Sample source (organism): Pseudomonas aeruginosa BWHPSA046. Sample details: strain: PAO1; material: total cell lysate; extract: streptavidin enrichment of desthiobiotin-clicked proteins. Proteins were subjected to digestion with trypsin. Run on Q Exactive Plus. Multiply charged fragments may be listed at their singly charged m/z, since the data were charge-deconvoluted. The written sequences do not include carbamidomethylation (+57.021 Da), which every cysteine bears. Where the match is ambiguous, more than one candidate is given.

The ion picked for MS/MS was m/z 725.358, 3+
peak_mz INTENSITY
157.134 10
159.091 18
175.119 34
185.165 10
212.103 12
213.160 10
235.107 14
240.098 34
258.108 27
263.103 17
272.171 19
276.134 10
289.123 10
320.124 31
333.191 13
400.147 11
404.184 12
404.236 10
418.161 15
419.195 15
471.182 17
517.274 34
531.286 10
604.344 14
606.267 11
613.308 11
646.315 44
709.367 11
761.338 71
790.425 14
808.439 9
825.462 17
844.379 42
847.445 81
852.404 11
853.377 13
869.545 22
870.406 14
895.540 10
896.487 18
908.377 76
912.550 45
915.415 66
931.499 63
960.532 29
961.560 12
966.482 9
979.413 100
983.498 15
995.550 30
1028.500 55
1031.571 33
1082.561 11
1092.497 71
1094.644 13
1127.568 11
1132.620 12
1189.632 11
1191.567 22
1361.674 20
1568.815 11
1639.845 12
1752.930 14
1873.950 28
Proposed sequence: EQPTWK[Carbamyl]GLVLAM[Oxidation]DELNDR (90%)
Calculated monoisotopic mass: 2173.0474 Da
Neutral mass: 2173.052 Da
Order not fixed by the main ion series: E1-Q2, P3-K6, N16-D17
Ion assignments:
imm W	159.091
y1	175.119
internal-LV-CO	185.165
internal-LV	213.160
b2-H2O	240.098
b2	258.108
y3	404.184
y4	517.274
internal-PTWK[Carbamyl]G	613.308
y5	646.315
y6	761.338
y7-CH4SO	844.379
b7-H2O	852.404
b7-NH3	853.377
b7	870.406
y7	908.377
y8-CH4SO	915.415
y8	979.413
b8	983.498
y9-CH4SO	1028.500
b9	1082.561
y9	1092.497
y10-CH4SO	1127.568
y10	1191.567
y12	1361.674